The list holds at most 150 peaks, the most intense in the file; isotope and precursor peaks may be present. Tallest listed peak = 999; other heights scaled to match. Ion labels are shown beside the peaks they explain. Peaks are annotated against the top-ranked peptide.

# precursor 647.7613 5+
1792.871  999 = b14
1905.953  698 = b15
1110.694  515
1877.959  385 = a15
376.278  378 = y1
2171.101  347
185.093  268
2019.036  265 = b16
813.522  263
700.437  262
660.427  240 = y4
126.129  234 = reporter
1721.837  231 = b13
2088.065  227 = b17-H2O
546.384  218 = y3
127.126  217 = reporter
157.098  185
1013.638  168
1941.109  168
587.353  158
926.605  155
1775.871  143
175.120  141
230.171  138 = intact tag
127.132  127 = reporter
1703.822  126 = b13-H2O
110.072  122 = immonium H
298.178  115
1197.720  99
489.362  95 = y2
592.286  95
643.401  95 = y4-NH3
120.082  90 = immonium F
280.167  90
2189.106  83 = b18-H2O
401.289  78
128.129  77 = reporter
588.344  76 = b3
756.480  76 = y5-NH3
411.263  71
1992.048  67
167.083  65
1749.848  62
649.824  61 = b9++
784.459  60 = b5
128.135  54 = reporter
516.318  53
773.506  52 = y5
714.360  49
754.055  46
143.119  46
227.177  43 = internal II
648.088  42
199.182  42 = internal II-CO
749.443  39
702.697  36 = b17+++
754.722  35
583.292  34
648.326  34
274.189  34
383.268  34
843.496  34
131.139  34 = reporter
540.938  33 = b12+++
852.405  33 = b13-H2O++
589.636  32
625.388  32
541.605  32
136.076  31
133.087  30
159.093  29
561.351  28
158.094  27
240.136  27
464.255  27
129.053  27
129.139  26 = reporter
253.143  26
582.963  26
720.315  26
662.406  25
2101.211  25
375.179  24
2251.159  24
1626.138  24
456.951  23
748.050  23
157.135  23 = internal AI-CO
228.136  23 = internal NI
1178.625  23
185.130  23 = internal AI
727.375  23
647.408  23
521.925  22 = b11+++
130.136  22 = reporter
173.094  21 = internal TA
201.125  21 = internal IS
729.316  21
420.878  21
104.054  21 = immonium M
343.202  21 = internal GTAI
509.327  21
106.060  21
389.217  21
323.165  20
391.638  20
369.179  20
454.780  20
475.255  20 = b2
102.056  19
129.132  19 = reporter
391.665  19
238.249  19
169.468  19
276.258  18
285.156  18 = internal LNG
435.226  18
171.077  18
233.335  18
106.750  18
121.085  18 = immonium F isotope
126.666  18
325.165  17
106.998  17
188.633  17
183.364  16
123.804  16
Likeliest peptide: [+229.1629]-MNIPVFHDDQHGTAIISTAALLNGLK[+229.1629]
Assignment confidence: very strong, 99%
Molecular formula: C139[13C]8H238N36[15N]2O41S; Monoisotopic mass: 3233.7636 Da; Mass error: +2.0 ppm; Share of listed intensity explained: 54%; Bond coverage: 16 of 25; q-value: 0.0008; From protein: Malic enzyme (NADP) (maeB, Q0KCX7); Protein positions: 170-195; Species: Cupriavidus necator; Observed mass: 3233.770 Da; Order taken from the database: M1-N2, P4-V5, F6-D9, Q10-H11, T18-L21

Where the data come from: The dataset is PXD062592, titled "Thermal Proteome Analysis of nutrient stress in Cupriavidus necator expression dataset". The analysed material came from Cupriavidus necator H16. Protease for the digest: trypsin. Mass spectrometer: Q Exactive. The peak lists were processed by MaxQuant, which moves fragments of known charge to their 1+ m/z.